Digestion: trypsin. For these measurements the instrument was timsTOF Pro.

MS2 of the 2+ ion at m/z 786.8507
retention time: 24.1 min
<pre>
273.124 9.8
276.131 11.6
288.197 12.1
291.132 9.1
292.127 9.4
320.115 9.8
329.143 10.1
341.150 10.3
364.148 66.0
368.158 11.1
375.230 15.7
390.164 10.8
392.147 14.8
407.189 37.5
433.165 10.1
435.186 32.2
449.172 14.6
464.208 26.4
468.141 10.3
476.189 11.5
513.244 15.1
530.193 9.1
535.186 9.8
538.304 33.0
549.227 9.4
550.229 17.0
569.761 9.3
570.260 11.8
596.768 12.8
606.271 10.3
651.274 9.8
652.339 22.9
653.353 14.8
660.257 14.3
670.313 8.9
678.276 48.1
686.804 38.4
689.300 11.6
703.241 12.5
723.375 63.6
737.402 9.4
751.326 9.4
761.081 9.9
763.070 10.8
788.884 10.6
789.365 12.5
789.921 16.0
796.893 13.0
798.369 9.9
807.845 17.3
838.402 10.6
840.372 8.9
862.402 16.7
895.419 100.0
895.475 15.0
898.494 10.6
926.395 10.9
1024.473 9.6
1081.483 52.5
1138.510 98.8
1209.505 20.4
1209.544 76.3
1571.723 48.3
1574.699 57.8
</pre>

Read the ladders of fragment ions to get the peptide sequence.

A neutral mass of 1571.687 Da follows from the precursor at m/z 786.8507 with charge 2+.

y-ion ladder, read starting at the C-terminus, from H2O plus a proton (19.018):
y 375.230: +356.212 = a gap of unknown composition
y 538.304: +163.074 = Y
y 652.339: +114.035 = N
y 723.375: +71.036 = A
y 838.402: +115.027 = tentatively D
y 895.419: +57.017 = G
y 1024.473: +129.054 = E
y 1081.483: +57.010 = G
y 1138.510: +57.027 = G
y 1209.544: +71.034 = A
Gap between the last y ion and the whole peptide (MH+): 363.15 = a gap of unknown composition

In the b series, reading runs from the N-terminus and begins at a proton (1.007):
b 364.148: +363.141 = a gap of unknown composition
b 435.186: +71.038 = A
b 549.227: +114.041 = tentatively N, or G + G
b 678.276: +129.049 = E

Putting the steps together: {363.141}AGGEG{115.027}ANY{356.212}. This is not a full sequence.

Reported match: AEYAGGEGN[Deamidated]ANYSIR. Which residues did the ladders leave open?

The gap of 363.141 is AEY, calculated 363.143.
The gap of 115.027 is N[Deamidated], calculated 115.027.
The gap of 356.212 is SIR, calculated 356.217.
Peptide mass: 1571.685 Da (calculated).

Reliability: 0.99
Peak assignments:
292.127 → internal YAG
364.148 → b3
375.230 → y3
407.189 → a4
435.186 → b4
538.304 → y4
549.227 → b6
569.761 → y11^2
570.260 → y11^2+i
596.768 → y12-17^2
652.339 → y5
660.257 → b7-18
678.276 → b7
686.804 → y13^2
723.375 → y6
751.326 → y14^2
838.402 → y7
895.419 → y8
1024.473 → y9
1081.483 → y10
1138.510 → y11
1209.544 → y12